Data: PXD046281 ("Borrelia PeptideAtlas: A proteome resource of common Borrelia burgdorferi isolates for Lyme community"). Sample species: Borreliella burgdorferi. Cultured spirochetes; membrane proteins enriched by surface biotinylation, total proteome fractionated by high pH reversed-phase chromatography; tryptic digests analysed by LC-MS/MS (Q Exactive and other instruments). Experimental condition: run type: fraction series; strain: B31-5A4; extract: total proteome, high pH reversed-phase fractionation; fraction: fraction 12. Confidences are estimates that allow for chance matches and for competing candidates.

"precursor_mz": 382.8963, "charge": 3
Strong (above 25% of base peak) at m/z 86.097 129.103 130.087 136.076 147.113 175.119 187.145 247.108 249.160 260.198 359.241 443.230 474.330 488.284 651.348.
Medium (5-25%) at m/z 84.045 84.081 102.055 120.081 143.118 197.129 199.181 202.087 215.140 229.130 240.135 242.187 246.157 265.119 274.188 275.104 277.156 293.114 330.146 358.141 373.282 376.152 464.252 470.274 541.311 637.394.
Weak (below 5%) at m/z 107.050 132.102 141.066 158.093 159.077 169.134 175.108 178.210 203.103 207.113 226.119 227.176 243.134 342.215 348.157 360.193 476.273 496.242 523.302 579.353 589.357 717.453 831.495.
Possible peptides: {"M(ox)VELALTLLK": "90%"}
Modified residues: oxidation on M1; Mass error: -5.1 ppm; Intensity explained: 41%; Bond coverage: 6 of 9; Residues the ladder does not order: M1-V2, L4-L6
Assigned peaks: 84.045 (imm(E-H2O)), 84.081 (imm(K-NH3)), 86.097 (imm(L/I)), 102.055 (imm(E)), 129.103 (y1-H2O), 130.087 (y1-NH3), 147.113 (y1), 187.145 (y3^2+), 242.187 (y2-H2O), 247.108 (b2), 260.198 (y2), 348.157 (a3), 358.141 (b3-H2O), 373.282 (y3), 376.152 (b3), 474.330 (y4)